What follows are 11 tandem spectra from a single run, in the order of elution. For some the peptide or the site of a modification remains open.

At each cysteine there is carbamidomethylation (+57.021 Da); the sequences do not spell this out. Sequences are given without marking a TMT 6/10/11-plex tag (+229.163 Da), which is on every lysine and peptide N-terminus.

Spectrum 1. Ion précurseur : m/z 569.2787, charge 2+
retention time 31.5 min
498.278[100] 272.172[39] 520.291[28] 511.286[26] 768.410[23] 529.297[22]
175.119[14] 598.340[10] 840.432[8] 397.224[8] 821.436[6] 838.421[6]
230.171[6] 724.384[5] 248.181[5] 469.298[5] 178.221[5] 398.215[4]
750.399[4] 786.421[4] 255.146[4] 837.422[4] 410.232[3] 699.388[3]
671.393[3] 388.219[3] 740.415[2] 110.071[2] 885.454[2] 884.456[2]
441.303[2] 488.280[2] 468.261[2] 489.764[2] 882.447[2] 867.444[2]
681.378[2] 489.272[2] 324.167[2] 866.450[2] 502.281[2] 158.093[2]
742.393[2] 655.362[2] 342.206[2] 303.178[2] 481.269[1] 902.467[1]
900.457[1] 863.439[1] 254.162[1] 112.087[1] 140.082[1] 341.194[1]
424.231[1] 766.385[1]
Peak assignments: 175.119 is y1 +R, 303.178 is y2 +Q, 598.340 is y5 +PTP, 158.093 is y1-NH3, 681.378 is y6-H3PO4, 341.194 is y6-H3PO4^2, 520.291 is precursor-H3PO4^2, 112.087 is imm R-NH3, 230.171 is cleaved tag
Peptide call: ET[Phospho]PTPQR
Match confidence: likely, 65%

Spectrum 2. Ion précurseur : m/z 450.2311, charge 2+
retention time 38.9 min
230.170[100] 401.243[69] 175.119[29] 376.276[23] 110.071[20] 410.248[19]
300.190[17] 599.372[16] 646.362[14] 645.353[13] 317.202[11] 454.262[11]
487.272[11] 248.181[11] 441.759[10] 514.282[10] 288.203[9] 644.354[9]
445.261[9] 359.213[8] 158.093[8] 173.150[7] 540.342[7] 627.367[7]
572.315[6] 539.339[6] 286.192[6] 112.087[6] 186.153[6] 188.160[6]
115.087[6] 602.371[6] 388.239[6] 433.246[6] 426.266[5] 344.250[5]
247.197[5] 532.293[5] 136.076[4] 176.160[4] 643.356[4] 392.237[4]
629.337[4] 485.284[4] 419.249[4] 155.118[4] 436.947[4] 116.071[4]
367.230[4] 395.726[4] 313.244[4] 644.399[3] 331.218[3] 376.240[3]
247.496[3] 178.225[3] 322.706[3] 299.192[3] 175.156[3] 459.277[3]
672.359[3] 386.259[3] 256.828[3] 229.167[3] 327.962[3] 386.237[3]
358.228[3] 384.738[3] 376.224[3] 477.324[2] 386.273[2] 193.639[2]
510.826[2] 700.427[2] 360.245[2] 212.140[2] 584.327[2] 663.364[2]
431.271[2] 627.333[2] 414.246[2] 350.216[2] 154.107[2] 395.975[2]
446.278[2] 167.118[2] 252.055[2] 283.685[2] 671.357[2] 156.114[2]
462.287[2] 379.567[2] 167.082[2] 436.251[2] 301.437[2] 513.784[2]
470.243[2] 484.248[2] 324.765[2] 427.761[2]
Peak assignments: nothing assigned
Peptide call: unknown

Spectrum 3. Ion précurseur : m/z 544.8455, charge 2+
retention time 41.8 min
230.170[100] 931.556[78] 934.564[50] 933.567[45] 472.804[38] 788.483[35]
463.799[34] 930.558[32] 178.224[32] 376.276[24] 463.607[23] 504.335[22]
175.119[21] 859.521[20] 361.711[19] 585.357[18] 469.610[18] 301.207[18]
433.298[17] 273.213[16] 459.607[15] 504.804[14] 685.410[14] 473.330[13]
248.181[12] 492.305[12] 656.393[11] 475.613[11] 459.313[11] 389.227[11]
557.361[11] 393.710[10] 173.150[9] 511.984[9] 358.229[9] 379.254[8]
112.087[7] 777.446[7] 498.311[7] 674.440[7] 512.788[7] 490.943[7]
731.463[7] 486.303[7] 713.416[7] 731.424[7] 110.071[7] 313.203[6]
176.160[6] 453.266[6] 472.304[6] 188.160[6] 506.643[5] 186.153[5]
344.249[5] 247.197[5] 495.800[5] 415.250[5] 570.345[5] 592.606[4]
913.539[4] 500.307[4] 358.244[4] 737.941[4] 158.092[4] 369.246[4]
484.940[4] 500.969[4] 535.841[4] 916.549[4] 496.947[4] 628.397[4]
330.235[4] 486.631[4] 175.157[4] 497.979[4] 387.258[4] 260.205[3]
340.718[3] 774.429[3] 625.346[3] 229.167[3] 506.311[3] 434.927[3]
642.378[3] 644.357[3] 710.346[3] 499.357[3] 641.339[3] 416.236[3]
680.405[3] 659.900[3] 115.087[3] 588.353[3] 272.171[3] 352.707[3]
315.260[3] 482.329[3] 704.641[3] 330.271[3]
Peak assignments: 376.276 is y1 +K, 433.298 is y2 +G, 504.335 is y3 +A, 731.463 is y5 +VQ, 788.483 is y6 +G, 301.207 is b1 +A, 358.229 is b2 +G, 585.357 is b4 +VQ, 656.393 is b5 +A, 713.416 is b6 +G, 273.213 is a1, 330.235 is a2, 557.361 is a4, 628.397 is a5, 535.841 is precursor-H2O^2, 230.170 is cleaved tag
Peptide call: AGVQAGK
Match confidence: possible, 40%

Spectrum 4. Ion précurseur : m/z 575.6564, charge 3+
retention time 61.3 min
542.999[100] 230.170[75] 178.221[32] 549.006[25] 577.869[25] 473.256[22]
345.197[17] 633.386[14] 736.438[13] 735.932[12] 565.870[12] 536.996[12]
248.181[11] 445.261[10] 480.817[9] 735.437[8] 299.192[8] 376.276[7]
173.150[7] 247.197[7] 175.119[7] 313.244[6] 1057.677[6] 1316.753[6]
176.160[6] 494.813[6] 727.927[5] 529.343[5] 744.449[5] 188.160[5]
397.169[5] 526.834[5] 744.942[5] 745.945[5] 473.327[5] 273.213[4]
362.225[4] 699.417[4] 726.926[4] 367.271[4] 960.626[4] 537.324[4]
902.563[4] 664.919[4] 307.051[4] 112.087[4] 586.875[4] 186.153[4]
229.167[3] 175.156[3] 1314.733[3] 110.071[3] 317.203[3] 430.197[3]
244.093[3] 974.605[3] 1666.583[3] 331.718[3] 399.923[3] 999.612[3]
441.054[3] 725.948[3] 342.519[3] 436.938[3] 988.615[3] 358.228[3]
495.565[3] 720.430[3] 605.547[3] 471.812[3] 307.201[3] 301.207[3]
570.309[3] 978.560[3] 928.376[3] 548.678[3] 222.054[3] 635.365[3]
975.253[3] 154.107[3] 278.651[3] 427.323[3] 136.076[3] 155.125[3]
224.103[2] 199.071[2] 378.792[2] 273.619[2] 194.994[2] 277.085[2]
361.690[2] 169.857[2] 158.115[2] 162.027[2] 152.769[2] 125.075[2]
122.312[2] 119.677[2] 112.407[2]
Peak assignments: 376.276 is y1 +K, 367.271 is y2^2 +K, 345.197 is b1 +D, 473.256 is b2 +Q, 570.309 is b3 +P, 960.626 is y5-H3PO4, 480.817 is y5-H3PO4^2, 1057.677 is y6-H3PO4, 529.343 is y6-H3PO4^2, 577.869 is y7-H3PO4^2, 317.203 is a1, 445.261 is a2, 542.999 is precursor-H3PO4^3, 230.170 is cleaved tag
Peptide call: DQPPST[Phospho]GKK
Match confidence: possible, 45%
Next best: DQPPS[Phospho]TGKK, unlikely, 35%
The site of the modification is ambiguous.

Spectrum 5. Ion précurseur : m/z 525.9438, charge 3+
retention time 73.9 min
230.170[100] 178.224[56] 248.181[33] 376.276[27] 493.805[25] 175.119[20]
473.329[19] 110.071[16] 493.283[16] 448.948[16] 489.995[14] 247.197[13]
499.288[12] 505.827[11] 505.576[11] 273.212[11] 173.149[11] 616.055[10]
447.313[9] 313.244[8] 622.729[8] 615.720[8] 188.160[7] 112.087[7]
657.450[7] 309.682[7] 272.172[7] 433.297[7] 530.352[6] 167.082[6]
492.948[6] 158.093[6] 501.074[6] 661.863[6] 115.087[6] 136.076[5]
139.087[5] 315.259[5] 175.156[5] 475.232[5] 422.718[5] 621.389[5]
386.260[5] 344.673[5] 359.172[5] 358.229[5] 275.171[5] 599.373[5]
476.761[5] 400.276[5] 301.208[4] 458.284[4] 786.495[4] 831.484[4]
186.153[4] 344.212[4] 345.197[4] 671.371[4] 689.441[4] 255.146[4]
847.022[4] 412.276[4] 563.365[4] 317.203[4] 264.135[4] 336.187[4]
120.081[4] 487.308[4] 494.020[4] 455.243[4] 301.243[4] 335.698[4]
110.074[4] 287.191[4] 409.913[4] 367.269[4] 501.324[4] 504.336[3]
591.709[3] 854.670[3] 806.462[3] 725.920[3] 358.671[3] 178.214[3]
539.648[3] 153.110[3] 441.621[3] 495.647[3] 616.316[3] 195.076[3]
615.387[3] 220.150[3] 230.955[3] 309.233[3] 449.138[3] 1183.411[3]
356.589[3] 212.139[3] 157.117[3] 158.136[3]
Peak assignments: nothing assigned
Peptide call: not identified

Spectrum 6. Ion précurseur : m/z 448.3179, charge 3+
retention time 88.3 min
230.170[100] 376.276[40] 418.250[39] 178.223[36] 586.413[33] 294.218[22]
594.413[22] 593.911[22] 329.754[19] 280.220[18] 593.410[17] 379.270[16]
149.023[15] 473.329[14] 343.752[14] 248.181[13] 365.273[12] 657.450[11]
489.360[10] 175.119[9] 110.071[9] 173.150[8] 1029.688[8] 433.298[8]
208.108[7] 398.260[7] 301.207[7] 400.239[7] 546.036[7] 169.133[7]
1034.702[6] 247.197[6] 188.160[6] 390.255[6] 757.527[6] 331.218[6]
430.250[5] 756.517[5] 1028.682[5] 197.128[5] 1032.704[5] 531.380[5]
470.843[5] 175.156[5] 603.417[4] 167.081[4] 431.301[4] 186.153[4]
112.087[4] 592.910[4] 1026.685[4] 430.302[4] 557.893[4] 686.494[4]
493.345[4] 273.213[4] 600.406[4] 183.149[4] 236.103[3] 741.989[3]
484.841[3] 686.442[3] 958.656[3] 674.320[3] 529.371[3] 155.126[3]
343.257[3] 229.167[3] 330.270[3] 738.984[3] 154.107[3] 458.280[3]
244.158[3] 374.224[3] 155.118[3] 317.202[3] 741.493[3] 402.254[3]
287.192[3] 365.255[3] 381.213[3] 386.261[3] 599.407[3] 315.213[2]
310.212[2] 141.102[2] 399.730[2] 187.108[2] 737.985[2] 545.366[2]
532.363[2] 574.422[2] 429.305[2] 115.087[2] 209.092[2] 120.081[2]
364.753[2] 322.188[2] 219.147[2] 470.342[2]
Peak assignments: nothing assigned
Peptide call: no peptide assigned

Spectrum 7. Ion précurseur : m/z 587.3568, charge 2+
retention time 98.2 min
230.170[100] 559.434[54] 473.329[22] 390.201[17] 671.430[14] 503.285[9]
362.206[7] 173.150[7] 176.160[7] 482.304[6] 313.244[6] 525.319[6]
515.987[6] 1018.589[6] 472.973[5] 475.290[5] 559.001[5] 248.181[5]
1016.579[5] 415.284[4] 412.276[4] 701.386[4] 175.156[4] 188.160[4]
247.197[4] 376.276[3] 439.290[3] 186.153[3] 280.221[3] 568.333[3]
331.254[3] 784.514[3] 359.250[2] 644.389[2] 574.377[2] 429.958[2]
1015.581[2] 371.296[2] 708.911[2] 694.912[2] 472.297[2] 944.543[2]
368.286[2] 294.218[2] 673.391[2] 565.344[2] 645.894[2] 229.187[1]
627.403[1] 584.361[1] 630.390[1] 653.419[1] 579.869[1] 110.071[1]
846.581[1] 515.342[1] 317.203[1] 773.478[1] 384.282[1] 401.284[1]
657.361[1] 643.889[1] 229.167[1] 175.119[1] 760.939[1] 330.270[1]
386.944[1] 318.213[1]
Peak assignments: nothing assigned
Peptide call: not identified

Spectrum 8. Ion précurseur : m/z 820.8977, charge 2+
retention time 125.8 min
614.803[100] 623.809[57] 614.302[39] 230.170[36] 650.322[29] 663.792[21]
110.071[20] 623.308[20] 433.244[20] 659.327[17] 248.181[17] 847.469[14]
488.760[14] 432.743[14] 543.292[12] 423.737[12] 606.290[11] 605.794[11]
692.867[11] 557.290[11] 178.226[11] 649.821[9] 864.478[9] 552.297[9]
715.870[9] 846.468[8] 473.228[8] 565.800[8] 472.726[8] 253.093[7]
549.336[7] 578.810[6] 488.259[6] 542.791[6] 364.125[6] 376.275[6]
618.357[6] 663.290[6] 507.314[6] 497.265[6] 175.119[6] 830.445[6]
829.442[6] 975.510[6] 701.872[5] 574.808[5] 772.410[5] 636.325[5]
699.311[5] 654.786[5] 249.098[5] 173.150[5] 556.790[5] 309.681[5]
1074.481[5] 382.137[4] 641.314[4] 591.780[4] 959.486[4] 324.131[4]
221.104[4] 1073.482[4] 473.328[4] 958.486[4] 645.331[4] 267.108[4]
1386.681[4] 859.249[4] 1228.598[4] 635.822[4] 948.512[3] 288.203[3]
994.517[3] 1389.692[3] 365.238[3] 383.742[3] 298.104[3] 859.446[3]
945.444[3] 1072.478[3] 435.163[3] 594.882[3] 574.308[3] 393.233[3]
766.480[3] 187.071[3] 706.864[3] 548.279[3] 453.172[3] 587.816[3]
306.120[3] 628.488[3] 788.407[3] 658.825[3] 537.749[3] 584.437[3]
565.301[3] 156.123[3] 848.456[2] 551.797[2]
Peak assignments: nothing assigned
Peptide call: unassigned

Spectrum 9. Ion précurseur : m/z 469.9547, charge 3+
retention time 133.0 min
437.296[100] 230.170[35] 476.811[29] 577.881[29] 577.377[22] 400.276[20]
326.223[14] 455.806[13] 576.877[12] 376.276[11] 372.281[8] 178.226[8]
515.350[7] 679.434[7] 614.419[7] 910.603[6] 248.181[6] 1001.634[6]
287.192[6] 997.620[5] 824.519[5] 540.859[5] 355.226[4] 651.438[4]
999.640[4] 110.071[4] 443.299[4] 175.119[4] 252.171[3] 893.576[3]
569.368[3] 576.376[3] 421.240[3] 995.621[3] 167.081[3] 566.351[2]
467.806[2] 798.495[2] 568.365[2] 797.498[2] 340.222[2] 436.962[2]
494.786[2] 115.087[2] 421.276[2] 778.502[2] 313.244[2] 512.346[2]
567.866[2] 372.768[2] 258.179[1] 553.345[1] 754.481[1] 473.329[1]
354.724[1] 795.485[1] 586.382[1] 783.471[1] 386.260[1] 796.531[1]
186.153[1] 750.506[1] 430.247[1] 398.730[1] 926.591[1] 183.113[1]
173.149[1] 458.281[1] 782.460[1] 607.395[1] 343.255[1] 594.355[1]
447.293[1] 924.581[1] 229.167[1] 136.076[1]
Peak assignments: nothing assigned
Peptide call: no peptide assigned

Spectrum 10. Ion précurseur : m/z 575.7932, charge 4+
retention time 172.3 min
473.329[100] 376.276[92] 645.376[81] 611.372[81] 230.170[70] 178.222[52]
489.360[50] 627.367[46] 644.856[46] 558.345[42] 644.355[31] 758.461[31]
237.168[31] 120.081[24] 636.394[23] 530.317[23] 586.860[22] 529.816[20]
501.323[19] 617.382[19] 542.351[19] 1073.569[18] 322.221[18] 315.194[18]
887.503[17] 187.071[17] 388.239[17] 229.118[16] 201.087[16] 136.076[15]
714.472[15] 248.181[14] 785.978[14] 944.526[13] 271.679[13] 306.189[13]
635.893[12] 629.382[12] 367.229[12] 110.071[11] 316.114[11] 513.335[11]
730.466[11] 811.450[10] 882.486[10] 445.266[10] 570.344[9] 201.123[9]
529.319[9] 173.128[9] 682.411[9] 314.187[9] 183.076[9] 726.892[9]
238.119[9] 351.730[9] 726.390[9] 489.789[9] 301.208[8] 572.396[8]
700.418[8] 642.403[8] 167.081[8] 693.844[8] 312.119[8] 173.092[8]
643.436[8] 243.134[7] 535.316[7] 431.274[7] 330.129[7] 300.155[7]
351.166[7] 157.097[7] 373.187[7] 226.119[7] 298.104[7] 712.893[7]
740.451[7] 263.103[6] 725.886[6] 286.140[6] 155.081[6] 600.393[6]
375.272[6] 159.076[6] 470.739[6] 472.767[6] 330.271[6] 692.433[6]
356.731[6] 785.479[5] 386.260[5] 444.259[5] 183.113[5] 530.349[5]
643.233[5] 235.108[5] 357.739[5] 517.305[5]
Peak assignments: 376.276 is y1 +K, 473.329 is y2 +P, 237.168 is y2^2, 301.208 is b1 +A, 388.239 is b2 +S, 501.323 is b3 +L, 558.345 is b4 +G, 645.376 is b5 +S, 758.461 is b6 +L, 887.503 is b7 +E, 944.526 is b8 +G, 1073.569 is b9 +E, 542.351 is y3-H2O, 271.679 is y3-H2O^2, 629.382 is y4-H3PO4, 315.194 is y4-H3PO4^2, 700.418 is y5-H3PO4, 627.367 is b5-H2O, 740.451 is b6-H2O, 530.349 is a4, 617.382 is a5, 730.466 is a6, 286.140 is GEV internal, 298.104 is EGE-H2O internal, 300.155 is LEG internal, 312.119 is EAE-H2O internal, 316.114 is EGE internal, 330.129 is EAE internal, 230.170 is cleaved tag
Peptide call: ASLGSLEGEVEAEAS[Phospho]SPK via the M+1 peak
Match confidence: probable, 90%
Order not shown by the fragments: V10-S16

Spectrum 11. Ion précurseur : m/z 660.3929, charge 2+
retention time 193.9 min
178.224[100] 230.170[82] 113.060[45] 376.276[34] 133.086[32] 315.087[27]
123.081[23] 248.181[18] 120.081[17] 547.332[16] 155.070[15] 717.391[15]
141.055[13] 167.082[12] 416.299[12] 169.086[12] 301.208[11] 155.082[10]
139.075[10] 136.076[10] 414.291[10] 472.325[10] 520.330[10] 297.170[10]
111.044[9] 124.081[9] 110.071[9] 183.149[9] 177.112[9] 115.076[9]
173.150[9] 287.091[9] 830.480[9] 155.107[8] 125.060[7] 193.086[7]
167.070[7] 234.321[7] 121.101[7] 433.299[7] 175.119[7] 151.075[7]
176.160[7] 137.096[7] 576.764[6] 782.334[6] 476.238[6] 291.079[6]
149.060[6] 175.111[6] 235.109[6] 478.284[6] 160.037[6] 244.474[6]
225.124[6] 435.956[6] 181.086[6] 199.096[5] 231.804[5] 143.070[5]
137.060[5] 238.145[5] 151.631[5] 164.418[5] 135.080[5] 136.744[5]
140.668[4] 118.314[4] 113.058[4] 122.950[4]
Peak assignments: 376.276 is y1 +K, 433.299 is y2 +G, 520.330 is y3 +S, 301.208 is b1 +A, 414.291 is b2 +I, 230.170 is cleaved tag
Peptide call: AIMTGPSGK
Match confidence: possible, 55%

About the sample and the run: The sample under study is from Mus musculus. Proteins were proteolysed with trypsin. MS/MS on Orbitrap Fusion Lumos, fragmentation by HCD.